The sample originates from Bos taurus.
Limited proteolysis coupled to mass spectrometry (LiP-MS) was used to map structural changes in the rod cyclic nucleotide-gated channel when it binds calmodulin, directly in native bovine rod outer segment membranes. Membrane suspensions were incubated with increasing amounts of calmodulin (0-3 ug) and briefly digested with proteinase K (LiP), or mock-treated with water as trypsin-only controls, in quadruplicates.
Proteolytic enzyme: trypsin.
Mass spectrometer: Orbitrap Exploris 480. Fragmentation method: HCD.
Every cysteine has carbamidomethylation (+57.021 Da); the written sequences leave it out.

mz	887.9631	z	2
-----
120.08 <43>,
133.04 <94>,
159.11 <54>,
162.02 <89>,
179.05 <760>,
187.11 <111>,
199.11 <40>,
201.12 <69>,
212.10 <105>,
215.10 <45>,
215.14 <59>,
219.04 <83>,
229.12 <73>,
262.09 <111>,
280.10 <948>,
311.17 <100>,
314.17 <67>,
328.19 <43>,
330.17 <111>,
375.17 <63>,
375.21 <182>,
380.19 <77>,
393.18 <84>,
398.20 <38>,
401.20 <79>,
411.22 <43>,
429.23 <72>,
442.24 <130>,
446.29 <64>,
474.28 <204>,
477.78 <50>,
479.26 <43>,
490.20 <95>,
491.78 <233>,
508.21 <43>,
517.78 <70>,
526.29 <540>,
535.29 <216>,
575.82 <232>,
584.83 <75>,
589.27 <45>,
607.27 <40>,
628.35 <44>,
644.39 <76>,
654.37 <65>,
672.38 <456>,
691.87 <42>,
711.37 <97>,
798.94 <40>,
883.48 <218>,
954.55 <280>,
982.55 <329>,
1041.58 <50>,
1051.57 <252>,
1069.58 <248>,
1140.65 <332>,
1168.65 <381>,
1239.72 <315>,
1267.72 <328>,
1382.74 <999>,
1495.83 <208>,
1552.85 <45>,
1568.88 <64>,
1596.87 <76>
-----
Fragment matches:
179.05	y1
280.10	y2
393.18	y3
508.21	y4
607.27	y5
375.21	b3
474.28	b4
672.38	b6
883.48	b8
442.24	b8++
982.55	b9
491.78	b9++
1069.58	b10
535.29	b10++
1168.65	b11
584.83	b11++
1267.72	b12
1382.74	b13
691.87	b13++
1495.83	b14
1596.87	b15
798.94	b15++
262.09	y2-H2O
375.17	y3-H2O
490.20	y4-H2O
589.27	y5-H2O
654.37	b6-H2O
1051.57	b10-H2O
526.29	b10-H2O++
575.82	b11-H2O++
446.29	a4
644.39	a6
954.55	a9
1041.58	a10
1140.65	a11
1239.72	a12
1568.88	a15
159.11	int VS-CO
187.11	int VS
199.11	int PT
201.12	int DL-CO
212.10	int PN
215.10	int VD
215.14	int LT
229.12	int DL
311.17	int PNV
314.17	int VVD
328.19	int VDL
330.17	int DLT
398.20	int PNVS
401.20	int SVVD
429.23	int VDLT
120.08	immonium F
133.04	immonium C(cam)
Best match: AFRVPTPNVSVVDLTC
Probability correct: 99%
PTMs: only the fixed ones
Elemental formula: C78H127N21O24S
Precursor error: +1.9 ppm
Neutral mass: 1773.912 Da
Residues whose order the peaks leave open: A1-R3, P5-T6, P7-N8